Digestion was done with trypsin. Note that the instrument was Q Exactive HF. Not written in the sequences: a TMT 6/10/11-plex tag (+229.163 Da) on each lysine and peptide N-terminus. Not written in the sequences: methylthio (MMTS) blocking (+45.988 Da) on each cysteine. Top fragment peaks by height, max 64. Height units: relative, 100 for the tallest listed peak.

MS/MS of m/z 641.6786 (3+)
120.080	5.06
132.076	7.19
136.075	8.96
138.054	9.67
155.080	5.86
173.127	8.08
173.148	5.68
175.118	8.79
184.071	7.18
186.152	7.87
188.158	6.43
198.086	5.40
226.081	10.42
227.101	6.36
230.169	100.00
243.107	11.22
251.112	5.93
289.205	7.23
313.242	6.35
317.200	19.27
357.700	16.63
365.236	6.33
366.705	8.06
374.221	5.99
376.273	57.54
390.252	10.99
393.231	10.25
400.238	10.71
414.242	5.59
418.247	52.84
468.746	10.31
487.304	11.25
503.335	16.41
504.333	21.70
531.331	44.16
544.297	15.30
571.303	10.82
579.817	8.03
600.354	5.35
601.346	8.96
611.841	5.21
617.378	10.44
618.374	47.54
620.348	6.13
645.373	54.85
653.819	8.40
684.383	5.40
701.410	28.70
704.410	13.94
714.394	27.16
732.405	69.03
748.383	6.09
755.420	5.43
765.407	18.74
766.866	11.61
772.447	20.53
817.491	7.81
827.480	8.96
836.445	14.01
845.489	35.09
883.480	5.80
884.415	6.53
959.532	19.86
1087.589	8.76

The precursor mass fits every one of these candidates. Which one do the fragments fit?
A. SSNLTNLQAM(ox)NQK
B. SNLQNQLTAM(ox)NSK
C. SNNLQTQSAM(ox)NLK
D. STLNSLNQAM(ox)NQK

D = STLNSLNQAM(ox)NQK. Matched fragment ions of the b and y series: 9 for A, 2 for B, 2 for C and 13 for D.

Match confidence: almost certain, 99%
Interpreted peaks: intact tag at 230.169 | b5 at 732.405 | y1 at 376.273 | b4 at 645.373 | b2 at 418.247 | y3 at 618.374 | b3 at 531.331 | b6 at 845.489 | y4-CH4SO at 701.410 | b5-H2O at 714.394 | y2 at 504.333 | y5-CH4SO at 772.447 | b7 at 959.532 | b1 at 317.200 | y4 at 765.407 | a3 at 503.335 | y5 at 836.445 | a5 at 704.410 | y2-NH3 at 487.304 | internal NQ at 243.107 | a2 at 390.252 | b2-H2O at 400.238 | a4 at 617.378 | y3-NH3 at 601.346 | b6-H2O at 827.480 | b8 at 1087.589 | a6 at 817.491 | a1 at 289.205 | parent-CH4SO³⁺ at 620.348 | y4-NH3 at 748.383